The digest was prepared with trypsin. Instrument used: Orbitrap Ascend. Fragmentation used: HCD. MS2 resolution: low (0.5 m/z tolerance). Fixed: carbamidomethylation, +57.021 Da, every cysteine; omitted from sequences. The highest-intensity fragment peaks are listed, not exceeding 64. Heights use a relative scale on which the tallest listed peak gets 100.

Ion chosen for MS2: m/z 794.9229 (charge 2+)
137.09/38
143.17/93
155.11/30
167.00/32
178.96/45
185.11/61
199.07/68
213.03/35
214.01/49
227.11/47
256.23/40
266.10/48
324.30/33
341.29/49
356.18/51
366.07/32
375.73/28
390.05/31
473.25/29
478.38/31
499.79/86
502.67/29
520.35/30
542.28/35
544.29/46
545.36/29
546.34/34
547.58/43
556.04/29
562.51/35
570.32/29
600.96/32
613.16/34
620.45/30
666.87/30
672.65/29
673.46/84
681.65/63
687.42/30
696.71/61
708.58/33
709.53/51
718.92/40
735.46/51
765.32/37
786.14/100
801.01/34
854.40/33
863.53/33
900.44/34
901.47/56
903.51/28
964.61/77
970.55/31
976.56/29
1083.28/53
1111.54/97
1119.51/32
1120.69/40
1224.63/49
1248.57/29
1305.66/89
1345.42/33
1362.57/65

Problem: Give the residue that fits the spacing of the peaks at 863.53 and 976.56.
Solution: The peaks are 113.03 apart, matching leucine or isoleucine (L/I) with residue mass 113.08.

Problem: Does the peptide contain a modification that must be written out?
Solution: Yes, the peptide bears a heavy SILAC label on K13.

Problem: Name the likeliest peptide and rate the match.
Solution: LLEEQLQHEISNK[Label:13C(6)15N(2)] 99%

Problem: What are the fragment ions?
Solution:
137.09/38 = y1-H2O
143.17/93 = none
155.11/30 = y1
167.00/32 = none
178.96/45 = none
185.11/61 = none
199.07/68 = a2
213.03/35 = none
214.01/49 = none
227.11/47 = b2
256.23/40 = none
266.10/48 = none
324.30/33 = none
341.29/49 = none
356.18/51 = y3 or b3
366.07/32 = none
375.73/28 = none
390.05/31 = none
473.25/29 = none
478.38/31 = none
499.79/86 = none
502.67/29 = none
520.35/30 = none
542.28/35 = none
544.29/46 = none
545.36/29 = none
546.34/34 = none
547.58/43 = none
556.04/29 = none
562.51/35 = none
570.32/29 = none
600.96/32 = none
613.16/34 = b5
620.45/30 = none
666.87/30 = none
672.65/29 = none
673.46/84 = none
681.65/63 = none
687.42/30 = none
696.71/61 = none
708.58/33 = none
709.53/51 = none
718.92/40 = none
735.46/51 = y6
765.32/37 = none
786.14/100 = prec-H2O++
801.01/34 = none
854.40/33 = b7
863.53/33 = y7
900.44/34 = none
901.47/56 = none
903.51/28 = none
964.61/77 = none
970.55/31 = none
976.56/29 = y8
1083.28/53 = none
1111.54/97 = none
1119.51/32 = none
1120.69/40 = none
1224.63/49 = none
1248.57/29 = none
1305.66/89 = none
1345.42/33 = none
1362.57/65 = y11

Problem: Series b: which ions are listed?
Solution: b2, b5 and b7.